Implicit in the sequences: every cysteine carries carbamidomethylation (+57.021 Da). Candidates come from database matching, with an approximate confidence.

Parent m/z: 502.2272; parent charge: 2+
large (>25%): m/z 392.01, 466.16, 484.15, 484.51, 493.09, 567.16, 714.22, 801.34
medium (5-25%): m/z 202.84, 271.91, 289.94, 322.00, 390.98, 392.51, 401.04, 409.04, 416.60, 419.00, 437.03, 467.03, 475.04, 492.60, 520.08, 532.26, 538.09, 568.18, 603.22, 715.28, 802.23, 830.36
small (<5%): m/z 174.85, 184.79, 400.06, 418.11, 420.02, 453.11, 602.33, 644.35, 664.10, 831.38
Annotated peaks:
- 184.79: b2-H2O
- 202.84: b2
- 271.91: b3-H2O
- 289.94: b3
- 322.00: y2
- 401.04: y7^2
- 409.04: y3
- 419.00: b4-H2O
- 437.03: b4
- 466.16: y4
- 467.03: y4+i
- 493.09: precursor-H2O^2
- 520.08: b5-H2O
- 538.09: b5
- 567.16: y5
- 568.18: y5+i
- 664.10: b7-H2O
- 714.22: y6
- 715.28: y6+i
- 801.34: y7
- 802.23: y7+i
Best hit: DSSFTGSFR
Estimated probability: 0.99
Modified residues: none
Explained intensity: 59%
Bonds covered: 6 of 8
Precursor neutral mass: 1002.440 Da

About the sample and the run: Species of origin: Rhizobium cf. leguminosarum. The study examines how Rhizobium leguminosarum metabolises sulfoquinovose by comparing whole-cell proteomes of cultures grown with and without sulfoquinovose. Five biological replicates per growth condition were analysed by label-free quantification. Recorded for this sample: material: whole cell lysate; treatment: sulfoquinovose. Peptides were produced with trypsin as the protease. Mass spectrometer: LTQ Orbitrap Elite. Fragmentation method: CID. Low-resolution MS/MS; allow 0.5 m/z on fragment masses.